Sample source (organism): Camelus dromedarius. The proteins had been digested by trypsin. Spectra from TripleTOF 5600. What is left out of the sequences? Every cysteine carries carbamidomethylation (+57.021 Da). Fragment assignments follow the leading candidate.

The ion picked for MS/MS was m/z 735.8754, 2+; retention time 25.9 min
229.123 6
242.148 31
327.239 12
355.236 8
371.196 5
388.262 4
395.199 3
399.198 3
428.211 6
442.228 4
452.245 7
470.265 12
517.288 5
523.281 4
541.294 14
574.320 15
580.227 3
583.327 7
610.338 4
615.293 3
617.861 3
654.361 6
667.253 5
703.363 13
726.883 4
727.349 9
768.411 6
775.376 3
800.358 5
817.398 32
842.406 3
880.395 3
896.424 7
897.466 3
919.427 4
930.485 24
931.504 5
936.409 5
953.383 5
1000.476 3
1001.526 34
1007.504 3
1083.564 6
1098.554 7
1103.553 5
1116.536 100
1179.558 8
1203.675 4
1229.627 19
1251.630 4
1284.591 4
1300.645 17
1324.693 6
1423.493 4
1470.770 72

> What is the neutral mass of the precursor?
That works out to 1469.736 Da: (m/z − 1.00728) × 2.

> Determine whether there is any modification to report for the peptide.
No modification to report.

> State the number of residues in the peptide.
Length: 14 residues.

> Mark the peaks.
388.262 y3 +LQK; 517.288 y4 +E; 574.320 y5 +G; 703.363 y6 +E; 817.398 y7 +N; 930.485 y8 +L; 1001.526 y9 +A; 1116.536 y10 +D; 1229.627 y11 +I; 1300.645 y12 +A; 242.148 b3 +VAA; 355.236 b4 +I; 470.265 b5 +D; 541.294 b6 +A; 654.361 b7 +L; 768.411 b8 +N; 897.466 b9 +E; 1083.564 b11 +GE; 1324.693 b13 +LQ; 800.358 y7-17; 1098.554 y10-18; 452.245 b5-18; 523.281 b6-18; 1179.558 b12-17; 327.239 a4; 726.883 precursor-18(2+); 1470.770 precursor; 371.196 int(ELQ); 428.211 int(ALNE); 931.504 y8 M+1

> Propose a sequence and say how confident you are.
#1 VAAIDALNEGELQK: probable

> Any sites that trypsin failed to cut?
The peptide contains none.

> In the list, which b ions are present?
b3, b4, b5, b6, b7, b8, b9, b11 and b13.